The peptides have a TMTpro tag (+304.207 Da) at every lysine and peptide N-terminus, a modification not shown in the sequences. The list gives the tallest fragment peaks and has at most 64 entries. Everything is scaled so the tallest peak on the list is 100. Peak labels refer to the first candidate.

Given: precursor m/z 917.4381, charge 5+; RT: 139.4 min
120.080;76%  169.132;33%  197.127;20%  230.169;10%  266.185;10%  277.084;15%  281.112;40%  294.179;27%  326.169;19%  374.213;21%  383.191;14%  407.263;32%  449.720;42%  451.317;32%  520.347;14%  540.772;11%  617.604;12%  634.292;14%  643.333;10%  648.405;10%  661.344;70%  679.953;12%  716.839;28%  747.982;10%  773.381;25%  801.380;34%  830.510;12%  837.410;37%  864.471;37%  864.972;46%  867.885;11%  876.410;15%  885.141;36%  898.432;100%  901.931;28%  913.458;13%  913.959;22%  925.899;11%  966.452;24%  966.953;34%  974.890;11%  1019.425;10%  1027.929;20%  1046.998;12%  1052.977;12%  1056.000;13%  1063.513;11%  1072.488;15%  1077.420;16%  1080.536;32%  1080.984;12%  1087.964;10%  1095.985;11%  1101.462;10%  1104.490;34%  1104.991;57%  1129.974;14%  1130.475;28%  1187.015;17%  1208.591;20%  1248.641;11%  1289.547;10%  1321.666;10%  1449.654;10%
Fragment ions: y(4) 374.213; y(8) 801.380; y(9) +P 898.432; y(9)^2+ 449.720; y(17)^2+ 913.458; b(10)^2+ 716.839; b(11)^2+ +L 773.381; b(12)^2+ +Q 837.410; b(13)^2+ +E 901.931; b(14)^2+ +E 966.452; b(16)^2+ +M(+15.99)E 1104.490; y(11)-H3PO4 1080.536; y(11)-H3PO4^2+ 540.772; y(12)-H3PO4 1208.591; y(12)-NH3 1289.547; y(13)-H3PO4 1321.666; y(17)-H3PO4^2+ 864.471; b(4)-H3PO4 661.344; b(16)-NH3^2+ 1095.985; PPV internal 294.179; EPV internal 326.169; PVEG internal 383.191; PPVL internal 407.263; PPVLI internal 520.347; PPVLIQ internal 648.405; y(17)-H3PO4^2+ isotope 864.972; y(17)^2+ isotope 913.959; b(14)^2+ isotope 966.953; b(16)^2+ isotope 1104.991
Sequence: EASS(+79.97)PPTHIQLQEEM(+15.99)EPVEGPAPPVLIQLS(+79.97)PPNTDAGAR [low]; alternatively EAS(+79.97)SPPTHIQLQEEM(+15.99)EPVEGPAPPVLIQLS(+79.97)PPNTDAGAR [very low]
The fragments leave the site open.
Neutral mass: 4582.154 Da

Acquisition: Experimental condition: fraction: 5. Proteins were cut into peptides with trypsin. The technique used to fragment the peptides was HCD.